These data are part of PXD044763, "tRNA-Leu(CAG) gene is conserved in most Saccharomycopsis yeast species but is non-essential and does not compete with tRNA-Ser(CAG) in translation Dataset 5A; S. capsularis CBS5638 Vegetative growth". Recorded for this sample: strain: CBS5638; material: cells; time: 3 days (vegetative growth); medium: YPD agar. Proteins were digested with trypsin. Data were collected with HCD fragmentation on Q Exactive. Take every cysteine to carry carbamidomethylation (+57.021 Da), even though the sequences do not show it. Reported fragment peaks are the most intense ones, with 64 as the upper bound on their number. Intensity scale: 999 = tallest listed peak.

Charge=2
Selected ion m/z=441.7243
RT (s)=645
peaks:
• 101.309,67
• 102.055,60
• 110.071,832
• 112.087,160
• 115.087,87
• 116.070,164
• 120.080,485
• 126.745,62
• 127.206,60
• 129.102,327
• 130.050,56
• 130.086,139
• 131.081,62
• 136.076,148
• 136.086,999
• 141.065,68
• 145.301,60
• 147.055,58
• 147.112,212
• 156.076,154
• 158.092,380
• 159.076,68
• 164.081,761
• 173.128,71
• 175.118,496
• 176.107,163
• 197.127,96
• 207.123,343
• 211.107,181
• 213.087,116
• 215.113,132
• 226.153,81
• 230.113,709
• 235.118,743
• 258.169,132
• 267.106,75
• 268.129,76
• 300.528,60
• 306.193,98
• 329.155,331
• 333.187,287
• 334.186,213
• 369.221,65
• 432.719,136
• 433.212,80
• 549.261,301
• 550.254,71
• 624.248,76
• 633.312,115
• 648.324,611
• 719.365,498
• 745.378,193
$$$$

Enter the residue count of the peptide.
8 residues long.

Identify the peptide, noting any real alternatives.
[Delta:H(2)C(2)]-HAVSEGTR, 0.85 or other, 0.15

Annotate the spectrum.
[(102.055, "immonium E"), (110.071, "immonium H"), (112.087, "immonium R-NH3"), (131.081, "int. GT-CO"), (136.086, "a1"), (141.065, "int. GT-H2O"), (158.092, "y1-NH3"), (159.076, "int. GT"), (164.081, "b1"), (175.118, "y1"), (207.123, "a2"), (235.118, "b2"), (306.193, "a3"), (333.187, "y3"), (334.186, "b3"), (432.719, "parent-H2O^2"), (433.212, "parent-NH3^2"), (549.261, "y5"), (550.254, "b5"), (648.324, "y6"), (719.365, "y7")]

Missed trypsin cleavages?
The peptide contains none.

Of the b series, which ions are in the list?
b1, b2, b3 and b5.

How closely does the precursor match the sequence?
The error is -1.7 ppm, given a calculated m/z of 441.7250.

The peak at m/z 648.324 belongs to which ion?
m/z 648.324 corresponds to y6, i.e. the last 6 residues (VSEGTR), charge 1+.